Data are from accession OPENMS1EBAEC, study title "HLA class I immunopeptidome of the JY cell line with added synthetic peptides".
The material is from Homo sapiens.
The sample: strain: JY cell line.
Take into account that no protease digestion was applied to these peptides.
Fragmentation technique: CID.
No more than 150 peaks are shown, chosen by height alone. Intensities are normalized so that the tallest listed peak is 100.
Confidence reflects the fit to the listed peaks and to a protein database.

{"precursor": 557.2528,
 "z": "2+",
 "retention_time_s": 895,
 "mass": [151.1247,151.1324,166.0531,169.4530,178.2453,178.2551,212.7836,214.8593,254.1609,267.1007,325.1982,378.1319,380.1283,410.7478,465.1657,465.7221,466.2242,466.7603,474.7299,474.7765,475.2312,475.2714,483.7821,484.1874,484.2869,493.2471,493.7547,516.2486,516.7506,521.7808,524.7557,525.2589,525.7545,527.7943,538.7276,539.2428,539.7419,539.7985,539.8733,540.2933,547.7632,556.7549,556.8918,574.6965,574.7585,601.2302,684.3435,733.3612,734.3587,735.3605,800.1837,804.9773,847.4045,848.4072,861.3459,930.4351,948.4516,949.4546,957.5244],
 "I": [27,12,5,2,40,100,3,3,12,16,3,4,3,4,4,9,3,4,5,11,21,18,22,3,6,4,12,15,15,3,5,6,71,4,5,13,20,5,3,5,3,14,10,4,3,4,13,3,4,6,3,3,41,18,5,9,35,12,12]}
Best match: APRTSGGGYTM[Oxidation]
Estimated probability: 0.99
Alternatives: none close
Matched intensity: 24% | Backbone bonds with an ion: 5 of 10 | From protein: Interferon alpha/beta receptor 2 (IFNAR2, P48551) | Species: Homo sapiens | Measured neutral mass: 1112.491 Da | Residues whose order the peaks leave open: A1-R3, T4-S5
Fragment assignments:
mz,ion
847.4045,b9+
948.4516,b10+
848.4072,b9+ 13C
267.1007,y2+
684.3435,b8+
949.4546,b10+ 13C
930.4351,b10-H2O+
465.7221,b10-H2O++
474.7299,b10++
166.0531,y1+
601.2302,y6+
466.2242,b10-H2O++ 13C
325.1982,b3+